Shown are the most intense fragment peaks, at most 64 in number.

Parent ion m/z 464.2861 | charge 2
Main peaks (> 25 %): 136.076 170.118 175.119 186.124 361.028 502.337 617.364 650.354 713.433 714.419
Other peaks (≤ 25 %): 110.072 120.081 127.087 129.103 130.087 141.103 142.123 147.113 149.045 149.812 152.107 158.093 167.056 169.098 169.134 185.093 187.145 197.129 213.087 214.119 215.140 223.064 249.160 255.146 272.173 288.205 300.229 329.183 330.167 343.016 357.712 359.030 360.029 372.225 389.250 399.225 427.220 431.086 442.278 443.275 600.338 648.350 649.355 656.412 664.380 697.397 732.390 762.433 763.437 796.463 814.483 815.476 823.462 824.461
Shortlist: {"LTGK[hydroxyisobutyryl]GIPR": "90%"}
Formula: C41H74N12O12 | Theoretical neutral mass: 926.5549 Da | Precursor mass error: +2.9 ppm | Share of listed intensity explained: 18% | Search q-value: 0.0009 | Source protein: DnaJ homolog subfamily A member 3, mitochondrial (Dnaja3, Q99M87) | Position in protein: 388-395 | Observed mass: 926.558 Da
Peak annotations: 158.09 -> y1-NH3 | 175.12 -> y1 | 187.15 -> a2 | 197.13 -> b2-H2O | 215.14 -> b2 | 255.15 -> y2-NH3 | 272.17 -> y2 | 442.28 -> y4 | 656.41 -> y5 | 713.43 -> y6 | 814.48 -> y7

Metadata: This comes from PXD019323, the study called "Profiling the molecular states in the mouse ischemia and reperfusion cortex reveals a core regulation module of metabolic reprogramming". The sample is from Mus musculus. Proteins were subjected to digestion with trypsin. Fragment spectra were generated by HCD and measured on Q Exactive Plus.